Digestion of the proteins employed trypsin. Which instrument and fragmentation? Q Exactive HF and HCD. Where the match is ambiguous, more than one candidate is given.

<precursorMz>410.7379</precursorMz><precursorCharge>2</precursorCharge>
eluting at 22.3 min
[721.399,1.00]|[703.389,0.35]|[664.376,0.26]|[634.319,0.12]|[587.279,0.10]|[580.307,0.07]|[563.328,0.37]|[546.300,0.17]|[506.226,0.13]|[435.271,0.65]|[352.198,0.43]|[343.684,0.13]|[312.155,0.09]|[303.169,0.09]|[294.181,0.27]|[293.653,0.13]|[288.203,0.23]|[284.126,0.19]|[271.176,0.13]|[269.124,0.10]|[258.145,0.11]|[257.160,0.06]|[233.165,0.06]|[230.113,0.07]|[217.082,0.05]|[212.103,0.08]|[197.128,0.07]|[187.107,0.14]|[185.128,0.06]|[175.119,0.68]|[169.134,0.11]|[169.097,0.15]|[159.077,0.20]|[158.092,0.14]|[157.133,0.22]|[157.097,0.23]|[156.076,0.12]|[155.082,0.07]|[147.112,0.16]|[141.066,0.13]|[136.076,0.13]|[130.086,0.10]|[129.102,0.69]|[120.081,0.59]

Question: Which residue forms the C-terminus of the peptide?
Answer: The residue is arginine (R).

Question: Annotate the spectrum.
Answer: {"175.119": "y1", "288.203": "y2", "435.271": "y3", "563.328": "y4", "664.376": "y5", "721.399": "y6", "157.097": "b2", "258.145": "b3", "158.092": "y1-NH3", "271.176": "y2-NH3", "546.300": "y4-NH3", "703.389": "y6-H2O", "352.198": "y6-H2O^2", "129.102": "a2", "141.066": "int GT-H2O", "159.077": "int GT", "212.103": "int TQ-H2O", "230.113": "int TQ", "120.081": "immonium F"}

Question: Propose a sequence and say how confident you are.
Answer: VGTQFIR (high)

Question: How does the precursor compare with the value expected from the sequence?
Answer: The error is +1.2 ppm, given a calculated m/z of 410.7374.

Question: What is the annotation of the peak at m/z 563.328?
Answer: The ion y4 accounts for m/z 563.328: the last 4 residues (QFIR), charge 1+.